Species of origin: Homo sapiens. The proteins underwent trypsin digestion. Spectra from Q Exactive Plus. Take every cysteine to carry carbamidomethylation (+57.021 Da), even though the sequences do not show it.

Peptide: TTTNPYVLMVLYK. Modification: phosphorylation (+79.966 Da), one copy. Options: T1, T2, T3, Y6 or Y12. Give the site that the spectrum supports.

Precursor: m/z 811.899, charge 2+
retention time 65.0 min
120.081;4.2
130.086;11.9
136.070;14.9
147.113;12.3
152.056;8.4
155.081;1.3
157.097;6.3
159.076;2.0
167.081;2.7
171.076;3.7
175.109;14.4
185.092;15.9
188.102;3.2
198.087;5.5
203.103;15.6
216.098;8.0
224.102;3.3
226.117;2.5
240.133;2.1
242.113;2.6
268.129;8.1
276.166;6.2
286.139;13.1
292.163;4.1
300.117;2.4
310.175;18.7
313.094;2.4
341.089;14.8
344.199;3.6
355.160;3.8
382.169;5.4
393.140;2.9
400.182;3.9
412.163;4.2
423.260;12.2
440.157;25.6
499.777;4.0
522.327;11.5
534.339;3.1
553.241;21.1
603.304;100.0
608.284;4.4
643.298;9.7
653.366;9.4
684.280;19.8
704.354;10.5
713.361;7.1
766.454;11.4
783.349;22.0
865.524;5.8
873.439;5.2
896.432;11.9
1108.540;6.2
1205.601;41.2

The modification must be on Y6, not on T3, to fit y9++ at 603.304, y8+ at 1108.540 and y9+ at 1205.601. Agreement with b2+ at 203.103, y9++ at 603.304 and y9+ at 1205.601 is found for Y6 but not for T2. Ion(s) b2+ at 203.103, y9++ at 603.304 and y9+ at 1205.601: match for Y6, no match for T1. site: Y6 | peptide: TTTNPY(ph)VLMVLYK.

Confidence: 0.99
Assigned peaks:
| m/z | ion |
|---|---|
| 603.304 | y9++ |
| 1205.601 | y9+ |
| 440.157 | int PY(ph)V |
| 783.349 | int PY(ph)VLMV |
| 553.241 | int PY(ph)VL |
| 684.280 | int PY(ph)VLM |
| 310.175 | y2+ |
| 185.092 | b2-H2O+ |
| 203.103 | b2+ |
| 341.089 | int PY(ph) |
| 175.109 | a2+ |
| 286.139 | b3-H2O+ |
| 147.113 | y1+ |
| 423.260 | y3+ |
| 130.086 | y1-NH3+ |
| 522.327 | y4+ |
| 766.454 | y6+ |
| 653.366 | y5+ |
| 216.098 | int TN |
| 1108.540 | y8+ |
| 865.524 | y7+ |
| 198.087 | int TN-H2O |
| 292.163 | y2-H2O+ |
| 400.182 | b4-H2O+ |
| 344.199 | int VLM |
| 188.102 | int TN-CO |
| 313.094 | int PY(ph)-CO |